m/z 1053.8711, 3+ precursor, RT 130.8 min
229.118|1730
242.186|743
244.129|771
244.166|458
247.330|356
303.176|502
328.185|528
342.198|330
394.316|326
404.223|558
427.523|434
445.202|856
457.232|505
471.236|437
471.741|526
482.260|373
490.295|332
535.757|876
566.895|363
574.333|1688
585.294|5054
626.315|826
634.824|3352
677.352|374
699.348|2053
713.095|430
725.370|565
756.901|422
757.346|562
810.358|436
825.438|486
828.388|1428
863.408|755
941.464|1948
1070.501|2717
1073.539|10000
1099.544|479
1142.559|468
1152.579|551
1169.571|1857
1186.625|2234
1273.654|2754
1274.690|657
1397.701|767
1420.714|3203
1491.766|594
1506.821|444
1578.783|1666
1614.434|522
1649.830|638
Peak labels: 303.176 y2 +QR, 404.223 y3 +T, 574.333 y5 +GL, 863.408 y7 +C[Carbamidomethyl]E, 1073.539 y9 +PI, 1186.625 y10 +L, 1273.654 y11 +S, 1420.714 y12 +F, 1491.766 y13 +A, 1578.783 y14 +S, 1649.830 y15 +A, 244.129 b2 +[Carbamidomethyl]-VS, 445.202 b4 +NS, 757.346 b7 +PSQ, 828.388 b8 +A, 941.464 b9 +I, 1070.501 b10 +E, 1169.571 b11 +V, 1397.701 b13 +VE, 585.294 y10-NH3(2+), 229.118 int. EV, 328.185 int. EVV, 457.232 int. EVVE, 626.315 int. PSQAIE
Sequence: [Carbamidomethyl]-VSNSPSQAIEVVELASAFSLPIC[Carbamidomethyl]EGLTQR, 50%; alternatively anything else, 50%
Precursor neutral mass: 3158.591 Da

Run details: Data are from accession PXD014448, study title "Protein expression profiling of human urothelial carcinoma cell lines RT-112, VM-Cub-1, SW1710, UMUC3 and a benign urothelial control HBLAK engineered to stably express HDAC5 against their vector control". Sample source (organism): Homo sapiens. The sample: strain: RT-112; material: cultured cells; genotype: HDAC5 overexpression (lentiviral); health: urothelial carcinoma; medium: DMEM GlutaMAX with 10% fetal calf serum. Enzymatic digestion was performed using trypsin. The instrument was Q Exactive, and the fragmentation method was HCD.